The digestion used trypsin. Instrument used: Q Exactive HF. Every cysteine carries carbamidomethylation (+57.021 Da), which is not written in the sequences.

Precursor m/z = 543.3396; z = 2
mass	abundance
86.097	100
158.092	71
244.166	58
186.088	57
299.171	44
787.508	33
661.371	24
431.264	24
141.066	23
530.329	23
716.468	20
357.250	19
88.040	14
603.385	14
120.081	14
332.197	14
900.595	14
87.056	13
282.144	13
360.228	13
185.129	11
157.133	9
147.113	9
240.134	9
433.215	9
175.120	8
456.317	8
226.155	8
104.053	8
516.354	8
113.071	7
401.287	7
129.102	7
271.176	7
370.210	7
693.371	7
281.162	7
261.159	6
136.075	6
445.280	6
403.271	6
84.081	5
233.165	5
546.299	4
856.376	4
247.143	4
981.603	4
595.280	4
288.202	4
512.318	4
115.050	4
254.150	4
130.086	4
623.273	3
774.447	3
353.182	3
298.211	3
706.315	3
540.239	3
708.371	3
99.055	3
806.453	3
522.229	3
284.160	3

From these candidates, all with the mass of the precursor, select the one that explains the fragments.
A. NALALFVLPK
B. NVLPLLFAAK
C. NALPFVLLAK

NALALFVLPK, choice A.

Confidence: secure
Fragment matches: 147.113 -> y1; 244.166 -> y2; 357.250 -> y3; 456.317 -> y4; 603.385 -> y5; 716.468 -> y6; 787.508 -> y7; 900.595 -> y8; 186.088 -> b2; 299.171 -> b3; 370.210 -> b4; 129.102 -> y1-H2O; 130.086 -> y1-NH3; 226.155 -> y2-H2O; 281.162 -> b3-H2O; 282.144 -> b3-NH3; 353.182 -> b4-NH3; 87.056 -> a1; 158.092 -> a2; 271.176 -> a3; 157.133 -> AL-CO internal; 185.129 -> AL internal; 233.165 -> LF-CO internal; 247.143 -> FV internal; 261.159 -> LF internal; 298.211 -> LAL internal; 332.197 -> ALF internal; 360.228 -> LFV internal; 431.264 -> ALFV internal; 445.280 -> LALF internal; 84.081 -> imm(K-NH3); 86.097 -> imm(L/I); 120.081 -> imm(F)
Probable co-eluting peptide: DSHSLTTNIMEILR (3+, m/z 543.95): 175.120 -> y1; 288.202 -> y2; 401.287 -> y3; 530.329 -> y4; 540.239 -> b5; 661.371 -> y5; 856.376 -> b8